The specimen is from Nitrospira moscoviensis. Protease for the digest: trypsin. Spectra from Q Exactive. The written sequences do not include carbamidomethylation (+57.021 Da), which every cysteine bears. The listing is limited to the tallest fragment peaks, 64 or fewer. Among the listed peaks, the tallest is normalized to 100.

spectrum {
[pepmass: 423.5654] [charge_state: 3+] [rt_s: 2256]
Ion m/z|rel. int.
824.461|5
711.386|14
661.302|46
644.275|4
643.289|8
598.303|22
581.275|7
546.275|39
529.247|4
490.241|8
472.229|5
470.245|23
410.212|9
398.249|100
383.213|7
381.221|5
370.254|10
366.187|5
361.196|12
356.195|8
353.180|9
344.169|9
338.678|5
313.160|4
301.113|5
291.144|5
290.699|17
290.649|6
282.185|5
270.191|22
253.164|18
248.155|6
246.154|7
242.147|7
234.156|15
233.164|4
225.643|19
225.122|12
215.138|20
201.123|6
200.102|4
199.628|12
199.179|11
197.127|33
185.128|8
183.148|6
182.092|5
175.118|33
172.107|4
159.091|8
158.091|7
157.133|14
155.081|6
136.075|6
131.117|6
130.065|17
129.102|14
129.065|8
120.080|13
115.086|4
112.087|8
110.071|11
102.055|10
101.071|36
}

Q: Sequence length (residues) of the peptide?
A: A total of 10 residues.

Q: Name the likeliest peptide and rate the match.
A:
* LRQPLDGQWR | very strong

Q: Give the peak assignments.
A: y1 175.118, y2 361.196, y4 546.275, y5 661.302, b2 270.191, b3 398.249, b3++ 199.628, b4++ 248.155, y1-NH3 158.091, y2-NH3 344.169, y3-NH3 472.229, y4-NH3 529.247, y5-H2O 643.289, y5-NH3 644.275, b2-NH3 253.164, b3-NH3 381.221, a3 370.254, DGQ internal 301.113, imm. Q 101.071, imm. R-NH3 112.087, imm. W 159.091
Probable second peptide in the scan: ELQALLQSHAR, charge 3, m/z 422.57; its peaks: y2 246.154, y3 383.213, y4 470.245, y5 598.303, y6 711.386